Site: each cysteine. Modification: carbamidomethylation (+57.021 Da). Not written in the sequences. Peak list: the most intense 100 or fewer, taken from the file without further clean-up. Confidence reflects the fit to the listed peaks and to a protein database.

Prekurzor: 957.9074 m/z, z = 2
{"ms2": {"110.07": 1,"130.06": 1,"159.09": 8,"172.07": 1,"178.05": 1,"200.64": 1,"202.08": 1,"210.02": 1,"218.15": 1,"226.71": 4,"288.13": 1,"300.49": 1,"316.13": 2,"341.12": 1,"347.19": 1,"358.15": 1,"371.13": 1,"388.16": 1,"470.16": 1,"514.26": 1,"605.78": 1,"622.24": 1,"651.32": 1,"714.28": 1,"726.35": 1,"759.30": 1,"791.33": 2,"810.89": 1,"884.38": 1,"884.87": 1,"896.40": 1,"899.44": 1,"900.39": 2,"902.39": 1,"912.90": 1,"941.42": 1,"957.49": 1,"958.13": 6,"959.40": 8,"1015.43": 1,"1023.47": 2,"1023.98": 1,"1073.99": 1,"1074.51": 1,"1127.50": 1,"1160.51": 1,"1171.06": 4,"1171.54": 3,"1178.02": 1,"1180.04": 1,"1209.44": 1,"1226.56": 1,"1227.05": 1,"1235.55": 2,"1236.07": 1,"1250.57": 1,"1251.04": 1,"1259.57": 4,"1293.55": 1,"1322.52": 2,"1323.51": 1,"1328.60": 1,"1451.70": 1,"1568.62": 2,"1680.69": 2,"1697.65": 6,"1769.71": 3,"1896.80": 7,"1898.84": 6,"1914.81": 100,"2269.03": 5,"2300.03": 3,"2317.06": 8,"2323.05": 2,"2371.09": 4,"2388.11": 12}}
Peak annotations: 218.15 [y2 +AK], 347.19 [y3 +E], 622.24 [y5 +CD], 759.30 [y6 +H], 1015.43 [y8 +QQ], 1209.44 [y10 +GD[Cation:Na]], 1322.52 [y11 +L], 791.33 [y13^2+ +CV], 1680.69 [y14 +V], 884.38 [y15^2+ +S], 900.39 [b8], 1293.55 [b11 +QQH], 1568.62 [b13 +CD], 1697.65 [b14 +E], 884.87 [b15^2+ +A], 1914.81 [parent], 110.07 [immonium H]
Assignment: FSVCVLGDQQHCDEAK and a sodium ion in place of a proton (+21.982 Da), position not fixed by the fragments (prob. 40%) / something unlisted (prob. 60%)

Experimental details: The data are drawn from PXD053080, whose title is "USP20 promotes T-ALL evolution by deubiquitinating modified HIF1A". organism=Homo sapiens. Experimental condition: material: cell lysate immunoprecipitate; genotype: USP20-Flag overexpression; treatment: anti-Flag (USP20-Flag) pull-down. Digested with trypsin. The peptides were measured on Orbitrap Exploris 480. Peaks come from MaxQuant's processed lists, in which most multiply charged fragments are given as 1+.